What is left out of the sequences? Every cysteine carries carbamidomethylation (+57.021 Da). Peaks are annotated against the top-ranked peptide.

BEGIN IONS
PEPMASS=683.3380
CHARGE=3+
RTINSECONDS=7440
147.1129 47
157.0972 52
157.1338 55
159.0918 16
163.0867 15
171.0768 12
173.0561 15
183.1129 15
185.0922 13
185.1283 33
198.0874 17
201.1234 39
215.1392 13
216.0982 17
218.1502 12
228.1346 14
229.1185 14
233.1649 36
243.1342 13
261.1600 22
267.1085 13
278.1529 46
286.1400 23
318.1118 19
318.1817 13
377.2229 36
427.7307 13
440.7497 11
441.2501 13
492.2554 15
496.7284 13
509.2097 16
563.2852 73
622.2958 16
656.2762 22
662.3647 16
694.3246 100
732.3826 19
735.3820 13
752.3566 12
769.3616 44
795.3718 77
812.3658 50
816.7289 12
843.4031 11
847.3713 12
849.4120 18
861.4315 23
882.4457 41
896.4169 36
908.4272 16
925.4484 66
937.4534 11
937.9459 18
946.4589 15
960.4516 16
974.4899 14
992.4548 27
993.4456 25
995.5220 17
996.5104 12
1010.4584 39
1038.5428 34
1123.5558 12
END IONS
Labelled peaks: y6+ = 694.3246; y7+ = 795.3718; y5+ = 563.2852; b7+ = 925.4484; b1+ = 157.0972; b6+ = 812.3658; y1+ = 147.1129; y2+ = 278.1529; internal-EV-CO = 201.1234; y9+ = 1010.4584; y3+ = 377.2229; y8+ = 896.4169; b8+ = 1038.5428; y9-H2O+ = 992.4548; y9-NH3+ = 993.4456; internal-GEV = 286.1400; internal-MGE = 318.1118; y16-NH3++ = 937.9459; internal-NT-H2O = 198.0874; internal-NT = 216.0982; internal-NQHE = 509.2097; b7-NH3+ = 908.4272; y16++ = 946.4589; internal-EV = 229.1185; internal-LN = 228.1346; internal-EL = 243.1342; internal-EL-CO = 215.1392; y9-H2O++ = 496.7284; internal-HE = 267.1085; y10+ = 1123.5558; y16-H2O++ = 937.4534
Rank 1: [+43.0058]-LFNQHELLNTTMGEVMK
Conf.: more likely than not
Precursor neutral mass: 2046.992 Da

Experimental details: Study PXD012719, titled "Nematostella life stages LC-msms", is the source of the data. Source organism: Nematostella vectensis. The proteins had been digested by trypsin. Which instrument and fragmentation? Q Exactive and HCD.